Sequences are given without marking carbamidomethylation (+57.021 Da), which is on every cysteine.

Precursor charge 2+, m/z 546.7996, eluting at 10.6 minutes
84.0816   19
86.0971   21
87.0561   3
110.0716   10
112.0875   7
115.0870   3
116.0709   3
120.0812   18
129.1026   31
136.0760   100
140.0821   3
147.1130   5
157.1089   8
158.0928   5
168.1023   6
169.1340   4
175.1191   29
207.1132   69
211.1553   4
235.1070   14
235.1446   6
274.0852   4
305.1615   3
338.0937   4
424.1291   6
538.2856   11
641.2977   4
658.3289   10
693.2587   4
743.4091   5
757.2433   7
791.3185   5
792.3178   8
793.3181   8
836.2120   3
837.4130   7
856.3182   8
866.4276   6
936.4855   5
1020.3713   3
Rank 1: RVSSNNIFR [almost certain]
Calculated monoisotopic mass: 1091.5836 Da
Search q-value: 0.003
From protein: HTH cro/C1-type domain-containing protein (NITMOv2_2029, A0A0K2GBW7)
Measured neutral mass: 1091.585 Da
Fragment ions:
| m/z | ion |
|---|---|
| 175.1191 | y1 |
| 837.4130 | y7 |
| 936.4855 | y8 |
| 658.3289 | b6 |
| 157.1089 | y1-H2O |
| 158.0928 | y1-NH3 |
| 305.1615 | y2-NH3 |
| 207.1132 | b4-NH3^2 |
| 641.2977 | b6-NH3 |
| 538.2856 | prec-NH3^2 |
| 86.0971 | Imm-L/I |
| 87.0561 | Imm-N |
| 112.0875 | Imm-R-NH3 |
| 120.0812 | Imm-F |

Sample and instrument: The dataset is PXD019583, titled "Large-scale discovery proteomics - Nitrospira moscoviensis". Taxon: Nitrospira moscoviensis. Conditions of this sample: strain: M-1; genome: NZ_CP011801.1; material: cells; medium: NOB mineral salts medium with nitrite; setting: membrane bioreactor, steady state; extract: membrane protein fraction (DDM solubilised). The peptides come from proteins digested with trypsin. Mass spectrometer used: Q Exactive.